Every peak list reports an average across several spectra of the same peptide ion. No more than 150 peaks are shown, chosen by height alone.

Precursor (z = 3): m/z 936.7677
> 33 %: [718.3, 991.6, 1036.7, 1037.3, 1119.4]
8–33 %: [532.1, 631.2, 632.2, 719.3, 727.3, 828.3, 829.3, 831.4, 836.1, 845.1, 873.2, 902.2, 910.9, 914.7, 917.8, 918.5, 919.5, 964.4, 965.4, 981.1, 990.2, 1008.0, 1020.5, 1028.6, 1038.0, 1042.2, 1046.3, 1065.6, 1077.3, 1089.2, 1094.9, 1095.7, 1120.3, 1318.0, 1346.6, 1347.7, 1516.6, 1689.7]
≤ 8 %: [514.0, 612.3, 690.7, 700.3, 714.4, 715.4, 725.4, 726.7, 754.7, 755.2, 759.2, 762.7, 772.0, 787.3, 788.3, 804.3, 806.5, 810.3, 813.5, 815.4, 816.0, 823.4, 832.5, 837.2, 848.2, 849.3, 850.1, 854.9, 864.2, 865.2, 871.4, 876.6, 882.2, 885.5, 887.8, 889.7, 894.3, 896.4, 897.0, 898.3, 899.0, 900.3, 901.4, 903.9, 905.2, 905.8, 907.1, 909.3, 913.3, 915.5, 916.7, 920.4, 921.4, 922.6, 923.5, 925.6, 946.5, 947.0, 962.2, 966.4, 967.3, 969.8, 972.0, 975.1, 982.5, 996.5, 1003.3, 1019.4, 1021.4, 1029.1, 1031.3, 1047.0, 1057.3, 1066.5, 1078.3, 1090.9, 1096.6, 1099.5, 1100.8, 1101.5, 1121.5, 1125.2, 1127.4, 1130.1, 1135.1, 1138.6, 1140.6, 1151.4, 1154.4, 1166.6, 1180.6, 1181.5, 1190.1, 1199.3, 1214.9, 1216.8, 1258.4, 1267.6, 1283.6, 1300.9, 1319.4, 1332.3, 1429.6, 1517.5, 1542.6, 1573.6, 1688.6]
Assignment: IYTYADTPNDFQLSNFSLPEEDTK - fairly confident, 90%
Formula: C126H182N28O45; Calculated mass: 2807.2814 Da; Backbone bonds with an ion: 11 of 23
Ions assigned:
ion	m/z
b5	612.3
y6	718.3
y6 13C	719.3
b6	727.3
b7	828.3
b7 13C	829.3
y7	831.4
y7 13C	832.5
y8	918.5
b18-H2O++	1037.3
b18++	1046.3
y9	1065.6
y9 13C	1066.5
b19++	1094.9
b10	1154.4
b12	1429.6
b13	1542.6

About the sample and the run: The sample was prepared from Rattus norvegicus. Fragmentation technique: CID. Expect fragment mass errors of up to 0.5 m/z.